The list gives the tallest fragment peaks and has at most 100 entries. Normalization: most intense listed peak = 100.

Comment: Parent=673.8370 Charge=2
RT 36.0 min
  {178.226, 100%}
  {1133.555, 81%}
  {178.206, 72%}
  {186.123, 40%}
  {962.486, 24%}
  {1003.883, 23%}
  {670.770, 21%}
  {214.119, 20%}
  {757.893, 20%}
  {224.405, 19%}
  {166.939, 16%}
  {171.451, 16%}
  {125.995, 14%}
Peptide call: NVGNESDIK(gg)TR 60%
Precursor neutral mass: 1345.659 Da
Ion assignments:
- 1133.555: y9
- 186.123: a2
- 962.486: y7
- 214.119: b2

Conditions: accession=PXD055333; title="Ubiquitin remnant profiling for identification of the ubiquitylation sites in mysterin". Taxon: Homo sapiens. Experimental condition: strain: HEK293T; material: cells; genotype: mysterin RING finger mutant (H4014N) overexpression; extract: K-ε-GG ubiquitin remnant peptide enrichment. Enzymatic digestion was performed using trypsin. Precursors were fragmented using HCD; instrument: Orbitrap Fusion Lumos.